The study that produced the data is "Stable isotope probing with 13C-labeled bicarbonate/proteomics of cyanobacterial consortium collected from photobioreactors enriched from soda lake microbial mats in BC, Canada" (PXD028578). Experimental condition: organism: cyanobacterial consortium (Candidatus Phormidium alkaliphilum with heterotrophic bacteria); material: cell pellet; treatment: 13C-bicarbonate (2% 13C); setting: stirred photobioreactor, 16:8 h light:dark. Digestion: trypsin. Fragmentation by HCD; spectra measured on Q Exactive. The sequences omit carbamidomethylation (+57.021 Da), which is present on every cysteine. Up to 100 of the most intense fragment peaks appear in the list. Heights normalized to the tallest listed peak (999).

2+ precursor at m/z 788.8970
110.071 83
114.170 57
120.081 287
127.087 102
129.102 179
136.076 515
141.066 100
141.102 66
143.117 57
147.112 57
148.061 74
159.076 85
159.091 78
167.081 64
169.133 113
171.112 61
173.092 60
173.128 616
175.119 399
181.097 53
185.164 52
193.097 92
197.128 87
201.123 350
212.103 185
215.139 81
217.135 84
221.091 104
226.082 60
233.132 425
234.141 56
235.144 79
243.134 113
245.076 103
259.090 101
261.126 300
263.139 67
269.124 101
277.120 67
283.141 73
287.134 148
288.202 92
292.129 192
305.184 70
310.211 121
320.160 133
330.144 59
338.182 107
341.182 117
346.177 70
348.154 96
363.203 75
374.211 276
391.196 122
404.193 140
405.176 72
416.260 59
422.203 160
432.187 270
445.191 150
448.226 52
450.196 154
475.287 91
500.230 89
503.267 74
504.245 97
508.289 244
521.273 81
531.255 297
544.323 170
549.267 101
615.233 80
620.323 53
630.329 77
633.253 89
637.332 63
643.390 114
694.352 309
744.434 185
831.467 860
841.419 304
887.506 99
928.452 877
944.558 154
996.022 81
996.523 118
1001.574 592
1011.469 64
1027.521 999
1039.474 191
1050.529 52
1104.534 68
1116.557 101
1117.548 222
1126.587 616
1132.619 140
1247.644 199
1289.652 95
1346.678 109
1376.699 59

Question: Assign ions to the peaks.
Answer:
a2: 173.128
y1: 175.119
b2: 201.123
y2: 288.202
y3: 416.260
b4: 445.191
y4: 544.323
b6: 633.253
y5: 643.390
y6: 744.434
y7: 831.467
y8: 944.558
y9: 1001.574
y10: 1132.619
y11: 1247.644
y12: 1376.699

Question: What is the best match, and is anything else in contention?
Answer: SLEDMGISTVQQLR (fairly high)